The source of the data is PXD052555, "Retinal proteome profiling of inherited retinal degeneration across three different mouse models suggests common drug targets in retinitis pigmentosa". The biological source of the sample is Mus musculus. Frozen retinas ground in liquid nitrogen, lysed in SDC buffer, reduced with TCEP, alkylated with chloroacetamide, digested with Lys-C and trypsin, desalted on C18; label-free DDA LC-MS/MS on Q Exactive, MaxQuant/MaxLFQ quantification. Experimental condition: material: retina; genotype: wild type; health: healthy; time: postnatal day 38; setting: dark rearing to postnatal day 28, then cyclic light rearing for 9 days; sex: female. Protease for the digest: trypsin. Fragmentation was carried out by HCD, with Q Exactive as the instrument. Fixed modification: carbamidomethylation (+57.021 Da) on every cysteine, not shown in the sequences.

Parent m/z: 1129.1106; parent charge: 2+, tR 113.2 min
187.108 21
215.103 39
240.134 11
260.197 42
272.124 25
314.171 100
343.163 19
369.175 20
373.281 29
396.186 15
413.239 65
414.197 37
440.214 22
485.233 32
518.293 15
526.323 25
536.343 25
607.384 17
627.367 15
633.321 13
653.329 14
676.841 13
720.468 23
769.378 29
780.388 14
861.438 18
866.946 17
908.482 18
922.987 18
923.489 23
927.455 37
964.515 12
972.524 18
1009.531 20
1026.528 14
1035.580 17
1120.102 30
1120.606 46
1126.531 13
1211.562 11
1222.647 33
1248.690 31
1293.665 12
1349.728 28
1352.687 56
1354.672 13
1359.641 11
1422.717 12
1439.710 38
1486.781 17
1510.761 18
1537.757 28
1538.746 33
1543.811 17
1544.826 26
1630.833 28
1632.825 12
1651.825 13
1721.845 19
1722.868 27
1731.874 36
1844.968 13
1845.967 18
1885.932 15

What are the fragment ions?
260.197 = y2, 373.281 = y3, 536.343 = y4, 607.384 = y5, 720.468 = y6, 1035.580 = y9, 1248.690 = y12, 1349.728 = y13, 1486.781 = y14, 1543.811 = y15, 1630.833 = y16, 1731.874 = y17, 1844.968 = y18, 922.987 = y18^2, 972.524 = y19^2, 215.103 = b2, 314.171 = b3, 413.239 = b4, 526.323 = b5, 627.367 = b6, 908.482 = b9, 1009.531 = b10, 1222.647 = b13, 1293.665 = b14, 1422.717 = b15, 1537.757 = b16, 769.378 = b16^2, 1721.845 = b18, 861.438 = b18^2, 1632.825 = b17-H2O, 187.108 = a2, 1120.102 = precursor-H2O^2, 1120.606 = precursor-NH3^2, 923.489 = y18^2 13C, 1544.826 = y15 13C, 1845.967 = y18 13C

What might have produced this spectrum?
- DVVVLTSGHTGGVAEDIAYILK: confident, 99%